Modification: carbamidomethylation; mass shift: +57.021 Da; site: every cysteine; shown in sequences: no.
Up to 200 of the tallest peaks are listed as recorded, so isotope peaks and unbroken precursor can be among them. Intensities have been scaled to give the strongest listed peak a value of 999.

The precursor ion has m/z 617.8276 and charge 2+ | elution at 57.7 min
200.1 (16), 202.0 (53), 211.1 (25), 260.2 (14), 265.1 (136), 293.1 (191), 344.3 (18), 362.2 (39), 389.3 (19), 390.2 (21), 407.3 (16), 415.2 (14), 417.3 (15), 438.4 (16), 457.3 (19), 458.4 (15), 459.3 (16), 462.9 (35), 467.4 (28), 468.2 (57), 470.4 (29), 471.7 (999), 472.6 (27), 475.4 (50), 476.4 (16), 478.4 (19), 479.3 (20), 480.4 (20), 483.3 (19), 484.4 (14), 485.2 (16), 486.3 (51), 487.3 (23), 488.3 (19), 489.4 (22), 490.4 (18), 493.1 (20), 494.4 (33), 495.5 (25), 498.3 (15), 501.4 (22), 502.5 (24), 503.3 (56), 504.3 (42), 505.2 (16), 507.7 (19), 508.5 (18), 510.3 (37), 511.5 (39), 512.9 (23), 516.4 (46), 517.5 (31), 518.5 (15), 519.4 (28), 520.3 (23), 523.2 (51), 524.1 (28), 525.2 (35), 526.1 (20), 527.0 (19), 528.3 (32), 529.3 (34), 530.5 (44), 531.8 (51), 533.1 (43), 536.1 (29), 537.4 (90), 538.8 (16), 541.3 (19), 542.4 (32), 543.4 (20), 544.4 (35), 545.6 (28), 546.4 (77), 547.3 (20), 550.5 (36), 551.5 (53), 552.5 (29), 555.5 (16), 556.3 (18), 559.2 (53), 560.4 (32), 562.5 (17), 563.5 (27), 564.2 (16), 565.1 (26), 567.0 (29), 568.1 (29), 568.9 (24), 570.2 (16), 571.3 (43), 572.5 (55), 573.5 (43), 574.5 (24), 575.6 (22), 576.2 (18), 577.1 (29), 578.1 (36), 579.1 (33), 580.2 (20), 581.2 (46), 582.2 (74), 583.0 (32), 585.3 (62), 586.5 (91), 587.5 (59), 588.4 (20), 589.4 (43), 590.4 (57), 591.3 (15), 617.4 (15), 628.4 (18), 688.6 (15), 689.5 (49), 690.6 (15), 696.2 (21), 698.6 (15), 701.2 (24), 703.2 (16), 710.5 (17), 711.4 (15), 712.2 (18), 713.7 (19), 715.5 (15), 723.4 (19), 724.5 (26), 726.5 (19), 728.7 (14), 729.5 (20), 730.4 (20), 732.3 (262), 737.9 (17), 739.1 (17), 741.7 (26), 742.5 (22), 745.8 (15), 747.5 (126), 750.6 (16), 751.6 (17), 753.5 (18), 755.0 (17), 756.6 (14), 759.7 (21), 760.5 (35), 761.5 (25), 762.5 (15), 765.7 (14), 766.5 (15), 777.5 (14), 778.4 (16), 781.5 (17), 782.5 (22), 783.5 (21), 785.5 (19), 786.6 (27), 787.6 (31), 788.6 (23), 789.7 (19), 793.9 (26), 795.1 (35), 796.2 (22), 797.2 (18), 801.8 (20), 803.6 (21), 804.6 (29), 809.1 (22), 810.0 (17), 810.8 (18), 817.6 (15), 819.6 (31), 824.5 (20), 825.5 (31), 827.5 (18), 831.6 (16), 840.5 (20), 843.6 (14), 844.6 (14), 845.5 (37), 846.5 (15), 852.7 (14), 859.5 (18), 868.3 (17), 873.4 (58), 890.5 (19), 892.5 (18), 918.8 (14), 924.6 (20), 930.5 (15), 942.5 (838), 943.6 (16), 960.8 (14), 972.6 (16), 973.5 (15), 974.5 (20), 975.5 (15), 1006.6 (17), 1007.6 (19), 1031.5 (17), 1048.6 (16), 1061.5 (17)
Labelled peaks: 265.1 a2, 293.1 b2, 390.2 b3, 471.7 y9++, 503.3 b4, 528.3 y6-H2O, 546.4 y6, 547.3 y6 M+1, 732.3 y7, 873.4 b7, 942.5 y9, 943.6 y9 M+1
ID: YEPLWAIGTGK
Est. probability: 0.50
Other possibilities: YEPIWAIGTGK, probability 0.50
Observed mass: 1233.641 Da

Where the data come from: Sample conditions: organism: Mus musculus gut microbiota; material: stool; treatment: 15N-labelled diet; mixture: labelled sample plus unlabelled day 0 reference. Peptides were generated by digestion with trypsin. The spectra come from LTQ Orbitrap Elite, and fragmentation was by CID. Fragment masses are of low resolution, good to about 0.5 m/z.